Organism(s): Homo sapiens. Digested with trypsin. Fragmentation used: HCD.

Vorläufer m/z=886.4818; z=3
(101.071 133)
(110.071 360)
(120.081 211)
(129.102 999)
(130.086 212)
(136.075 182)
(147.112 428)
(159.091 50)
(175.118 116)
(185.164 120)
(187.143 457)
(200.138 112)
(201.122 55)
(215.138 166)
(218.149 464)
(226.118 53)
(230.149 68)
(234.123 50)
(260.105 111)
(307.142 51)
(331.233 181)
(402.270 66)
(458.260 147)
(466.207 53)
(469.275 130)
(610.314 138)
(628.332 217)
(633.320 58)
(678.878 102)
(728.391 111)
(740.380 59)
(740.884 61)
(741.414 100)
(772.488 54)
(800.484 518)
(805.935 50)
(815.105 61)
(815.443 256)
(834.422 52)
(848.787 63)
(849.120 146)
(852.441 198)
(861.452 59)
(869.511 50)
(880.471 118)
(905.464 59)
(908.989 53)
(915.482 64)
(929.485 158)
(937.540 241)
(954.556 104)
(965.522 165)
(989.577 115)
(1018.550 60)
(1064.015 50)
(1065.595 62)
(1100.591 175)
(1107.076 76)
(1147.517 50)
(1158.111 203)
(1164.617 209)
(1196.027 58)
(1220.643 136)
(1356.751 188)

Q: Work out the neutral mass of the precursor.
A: 2656.424 Da; that is (m/z − 1.00728) times 3.

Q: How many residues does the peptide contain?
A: 24 residues long.

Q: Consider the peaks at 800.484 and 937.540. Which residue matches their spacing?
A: The match is histidine (H): gap 137.056, residue mass 137.059.

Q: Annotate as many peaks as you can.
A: y1 +K at 147.112; y2 +A at 218.149; y3 +I at 331.233; y8 at 800.484; y9 +H at 937.540; y9^2 at 469.275; y10 +Q at 1065.595; y15^2 at 852.441; y16^2 +L at 908.989; y17^2 +L at 965.522; y20^2 +GNV at 1100.591; y21^2 +D at 1158.111; y22^3 +K at 815.105; y23^3 +T at 848.787; b2 +LT at 215.138; b4 +KD at 458.260; b7 +GNV at 728.391; b9 +LL at 954.556; b11 +HE at 1220.643; b13^2 +MQ at 740.380; b16^2 +IQH at 929.485; y1-H2O at 129.102; y1-NH3 at 130.086; y2-H2O at 200.138; y2-NH3 at 201.122; a2 at 187.143; precursor-H2O^3 at 880.471; TK internal at 230.149; MQ internal at 260.105; immonium Q at 101.071; immonium H at 110.071; b13^2+i at 740.884; y23^3+i at 849.120

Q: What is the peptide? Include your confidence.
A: LTKDGNVLLHEMQIQHPTASLIAK
Match confidence: 0.99
Also possible: none close